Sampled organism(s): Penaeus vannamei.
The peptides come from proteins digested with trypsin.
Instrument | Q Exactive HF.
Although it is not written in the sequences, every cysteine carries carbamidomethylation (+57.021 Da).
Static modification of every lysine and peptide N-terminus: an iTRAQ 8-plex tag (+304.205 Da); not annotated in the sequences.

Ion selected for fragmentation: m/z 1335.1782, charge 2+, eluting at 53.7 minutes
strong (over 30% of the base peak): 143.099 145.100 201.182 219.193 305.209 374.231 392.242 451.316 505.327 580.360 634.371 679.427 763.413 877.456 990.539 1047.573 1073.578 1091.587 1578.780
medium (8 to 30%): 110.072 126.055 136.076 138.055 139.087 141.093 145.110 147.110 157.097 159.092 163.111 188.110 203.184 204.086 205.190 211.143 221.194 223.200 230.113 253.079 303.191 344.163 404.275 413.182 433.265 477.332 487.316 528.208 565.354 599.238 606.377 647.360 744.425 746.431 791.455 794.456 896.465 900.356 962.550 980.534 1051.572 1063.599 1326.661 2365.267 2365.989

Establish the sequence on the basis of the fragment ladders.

With a charge of 2+, the precursor at m/z 1335.1782 amounts to 2668.342 Da as a neutral molecule.

y series read C-terminus first; origin at water plus a proton (19.018):
y1 451.316: +432.298 = K(+304.21)
y2 580.360: +129.044 = E
y3 679.427: +99.067 = V
y4 794.456: +115.029 = D
y5 980.534: +186.078 = W
y6 1051.572: +71.038 = A
y(n) 1578.780: +527.208 = an unassigned stretch
The gap from the last y ion to the whole peptide (MH+) is 1090.57, which corresponds to an unassigned stretch

For the b series, read from the N-terminus and start from a proton (1.007):
b1 392.242: +391.235 = S with the terminal +304.21
b2 505.327: +113.085 = L/I
b3 634.371: +129.044 = E
b4 763.413: +129.042 = E
b5 877.456: +114.043 = N
b6 990.539: +113.083 = L/I
b7 1091.587: +101.048 = T

Reading, N- to C-terminus: SLEENLT{527.208}AWDVEK (unresolved stretches are given as masses). L = Leu or Ile.

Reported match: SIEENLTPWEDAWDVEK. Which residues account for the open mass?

The gap of 527.208 is PWED, calculated 527.202.
The peptide's calculated mass is 2668.348 Da.

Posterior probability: 0.99
Annotation:
y1 451.316
y2 580.360
y3 679.427
y4 794.456
y5 980.534
y6 1051.572
y10 1578.780
b1 392.242
b2 505.327
b3 634.371
b4 763.413
b5 877.456
b6 990.539
b7 1091.587
b2-H2O 487.316
b7-H2O 1073.578
a2 477.332
a3 606.377
a6 962.550
a7 1063.599
parent-NH3²⁺ 1326.661
int PWE 413.182
int PWED 528.208
imm W 159.092